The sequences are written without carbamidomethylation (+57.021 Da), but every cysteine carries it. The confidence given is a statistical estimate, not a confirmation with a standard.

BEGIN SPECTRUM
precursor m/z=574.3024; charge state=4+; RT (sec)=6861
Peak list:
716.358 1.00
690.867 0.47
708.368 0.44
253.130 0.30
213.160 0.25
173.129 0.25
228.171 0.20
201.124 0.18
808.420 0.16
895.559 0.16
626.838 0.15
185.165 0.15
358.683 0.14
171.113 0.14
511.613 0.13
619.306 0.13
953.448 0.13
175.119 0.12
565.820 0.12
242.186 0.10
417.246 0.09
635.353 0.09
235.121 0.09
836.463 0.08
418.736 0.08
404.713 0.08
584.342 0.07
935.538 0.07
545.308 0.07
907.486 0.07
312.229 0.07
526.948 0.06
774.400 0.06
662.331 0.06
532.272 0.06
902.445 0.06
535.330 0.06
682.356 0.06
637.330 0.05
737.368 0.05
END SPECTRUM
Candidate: SIVKPGAEIHGYQPTPSDIER [probable, 90%]
Theoretical neutral mass: 2293.1703 Da
Intensity explained: 56%
Order not shown by the fragments: S1-I2, V3-G11, P14-T15, I19-E20
Explained peaks: a2 = 173.13; y1 = 175.12; internal-IV-CO = 185.17; b2 = 201.12; internal-IV = 213.16; internal-VK = 228.17; y6++ = 358.68; y3 = 417.25; b15+++ = 526.95; y4 = 532.27; b11++ = 545.31; y5 = 619.31; b12++ = 626.84; b13-NH3++ = 682.36; b13++ = 690.87; y6 = 716.36

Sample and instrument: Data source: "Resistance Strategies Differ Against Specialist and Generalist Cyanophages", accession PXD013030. The sample: organism: Synechococcus; treatment: cyanophage infection. The digestion used trypsin. MS2 spectra: HCD, acquired on Q Exactive.